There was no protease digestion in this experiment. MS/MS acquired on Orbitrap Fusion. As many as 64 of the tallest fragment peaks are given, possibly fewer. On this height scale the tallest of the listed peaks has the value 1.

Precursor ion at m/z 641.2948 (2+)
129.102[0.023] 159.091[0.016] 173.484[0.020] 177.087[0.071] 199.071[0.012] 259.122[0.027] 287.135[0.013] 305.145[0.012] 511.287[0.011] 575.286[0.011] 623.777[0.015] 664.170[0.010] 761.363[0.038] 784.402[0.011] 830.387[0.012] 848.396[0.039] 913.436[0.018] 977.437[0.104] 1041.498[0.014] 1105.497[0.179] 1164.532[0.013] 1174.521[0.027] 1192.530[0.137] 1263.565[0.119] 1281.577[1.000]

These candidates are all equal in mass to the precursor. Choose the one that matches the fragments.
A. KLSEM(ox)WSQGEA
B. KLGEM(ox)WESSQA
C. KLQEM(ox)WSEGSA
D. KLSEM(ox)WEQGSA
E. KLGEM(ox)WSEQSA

Option E: KLGEM(ox)WSEQSA. For the b and y ions, the match counts are 1 for A, 5 for B, 3 for C, 3 for D and 8 for E.

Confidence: confident, 99%
Ion assignments:
177.087 → y2+
305.145 → y3+
575.286 → b5+
761.363 → b6+
848.396 → b7+
977.437 → b8+
1105.497 → b9+
1192.530 → b10+
287.135 → y3-H2O+
511.287 → b5-CH4SO+
784.402 → b7-CH4SO+
830.387 → b7-H2O+
913.436 → b8-CH4SO+
1041.498 → b9-CH4SO+
1174.521 → b10-H2O+
1164.532 → a10+
1281.577 → p+
159.091 → imm W